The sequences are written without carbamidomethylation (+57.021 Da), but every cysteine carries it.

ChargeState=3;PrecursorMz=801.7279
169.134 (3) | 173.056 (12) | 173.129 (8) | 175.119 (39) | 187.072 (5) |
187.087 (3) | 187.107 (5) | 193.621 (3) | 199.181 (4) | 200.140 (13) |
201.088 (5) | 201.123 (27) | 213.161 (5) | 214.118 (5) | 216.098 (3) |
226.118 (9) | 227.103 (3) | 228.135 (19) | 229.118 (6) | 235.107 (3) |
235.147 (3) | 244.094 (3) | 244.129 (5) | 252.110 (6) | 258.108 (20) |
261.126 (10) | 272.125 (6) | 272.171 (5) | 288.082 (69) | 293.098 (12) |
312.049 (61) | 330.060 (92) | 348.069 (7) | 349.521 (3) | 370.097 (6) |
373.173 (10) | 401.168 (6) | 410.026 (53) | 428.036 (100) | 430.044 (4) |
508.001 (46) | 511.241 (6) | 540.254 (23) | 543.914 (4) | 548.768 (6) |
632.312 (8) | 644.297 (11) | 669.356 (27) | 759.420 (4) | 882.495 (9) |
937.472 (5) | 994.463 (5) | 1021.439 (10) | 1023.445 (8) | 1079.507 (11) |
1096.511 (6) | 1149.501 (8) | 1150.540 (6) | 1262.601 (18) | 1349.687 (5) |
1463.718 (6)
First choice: DGDIVNIDVTVIKDDFHGDTSK (prob. 0.90)
Modifications: none
Chemical formula: C103H163N27O39
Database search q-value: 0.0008
Neutral mass: 2402.162 Da
Stretches of unproven order: D1-G2, V5-V11, D14-F16, H17-K22
What each peak is: {"b2": 173.056, "b3": 288.082, "a4": 373.173, "b4": 401.168, "y6": 644.297, "y9": 1021.439, "y10": 1149.501, "y11": 1262.601}

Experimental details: Runs appear to be phosphoproteomic analyses (HAMMOC phosphopeptide enrichment) of Klebsiella pneumoniae and a magA-related sample. The digestion used trypsin.